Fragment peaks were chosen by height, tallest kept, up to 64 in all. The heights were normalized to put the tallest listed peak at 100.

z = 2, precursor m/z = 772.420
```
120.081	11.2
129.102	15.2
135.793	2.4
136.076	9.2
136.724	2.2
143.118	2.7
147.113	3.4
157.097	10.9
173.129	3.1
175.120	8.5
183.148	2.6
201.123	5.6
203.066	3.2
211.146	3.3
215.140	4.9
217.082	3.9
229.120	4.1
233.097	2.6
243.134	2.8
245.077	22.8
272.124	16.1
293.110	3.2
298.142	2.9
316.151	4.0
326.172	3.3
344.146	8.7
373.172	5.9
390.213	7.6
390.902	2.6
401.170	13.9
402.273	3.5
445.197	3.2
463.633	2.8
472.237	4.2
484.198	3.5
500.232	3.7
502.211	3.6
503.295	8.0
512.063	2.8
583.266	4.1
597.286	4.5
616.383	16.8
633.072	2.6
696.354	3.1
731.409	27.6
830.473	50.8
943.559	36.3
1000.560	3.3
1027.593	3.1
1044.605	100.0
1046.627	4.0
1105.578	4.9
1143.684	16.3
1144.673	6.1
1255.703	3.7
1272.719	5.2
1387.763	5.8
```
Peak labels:
175.120,y1
390.213,y3
503.295,y4
616.383,y5
731.409,y6
830.473,y7
943.559,y8
1044.605,y9
1143.684,y10
1272.719,y11
1387.763,y12
157.097,b2
272.124,b3
401.170,b4
500.232,b5
1255.703,b12
1027.593,y9-NH3
583.266,b6-H2O
696.354,b7-H2O
129.102,a2
373.172,a4
173.129,internal VT-CO
201.123,internal VT
215.140,internal TI
217.082,internal DE-CO
229.120,internal EV
245.077,internal DE
344.146,internal VDE
445.197,internal DEVT
Peptide: GVDEVTIVN[Deamidated]ILTNR, 99%
Mods: deamidation on N9 | Elemental formula: C66H114N18O24 | Calculated monoisotopic mass: 1542.8253 Da | Matched intensity: 80% | Backbone bonds with an ion: 12 of 13 | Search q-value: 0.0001 | Protein's organism: Homo sapiens | Observed mass: 1542.825 Da

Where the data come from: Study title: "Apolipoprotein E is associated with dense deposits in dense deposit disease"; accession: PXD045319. Sample species: Homo sapiens. Sample conditions: material: laser-microdissected glomeruli (FFPE kidney biopsy). The sample was digested using trypsin.